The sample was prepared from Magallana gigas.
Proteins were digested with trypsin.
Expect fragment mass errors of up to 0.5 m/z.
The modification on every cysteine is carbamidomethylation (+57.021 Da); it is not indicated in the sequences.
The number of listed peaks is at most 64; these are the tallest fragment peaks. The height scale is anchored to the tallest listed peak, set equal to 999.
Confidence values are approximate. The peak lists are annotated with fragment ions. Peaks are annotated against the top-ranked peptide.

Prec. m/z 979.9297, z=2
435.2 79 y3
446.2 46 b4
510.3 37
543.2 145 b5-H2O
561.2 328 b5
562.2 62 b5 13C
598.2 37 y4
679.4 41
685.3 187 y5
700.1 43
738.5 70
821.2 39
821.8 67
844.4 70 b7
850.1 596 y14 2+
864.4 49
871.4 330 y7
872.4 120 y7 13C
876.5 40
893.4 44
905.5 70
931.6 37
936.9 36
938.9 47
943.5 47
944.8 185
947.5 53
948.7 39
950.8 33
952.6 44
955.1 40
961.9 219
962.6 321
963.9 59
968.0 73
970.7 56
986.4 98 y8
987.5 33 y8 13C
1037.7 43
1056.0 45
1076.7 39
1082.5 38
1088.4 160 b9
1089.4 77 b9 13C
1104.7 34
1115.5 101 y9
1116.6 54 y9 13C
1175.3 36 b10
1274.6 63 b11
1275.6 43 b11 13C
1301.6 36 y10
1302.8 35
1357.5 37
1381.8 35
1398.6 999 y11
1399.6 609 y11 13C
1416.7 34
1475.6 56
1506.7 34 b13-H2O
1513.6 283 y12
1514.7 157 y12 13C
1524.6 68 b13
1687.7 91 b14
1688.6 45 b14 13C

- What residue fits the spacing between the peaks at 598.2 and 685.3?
  Taking the difference yields 87.1, in agreement with serine (S), residue mass 87.0.

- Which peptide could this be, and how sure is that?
  MEGKDPWEDSVSYYPR
Assignment confidence: very strong
Not ruled out: none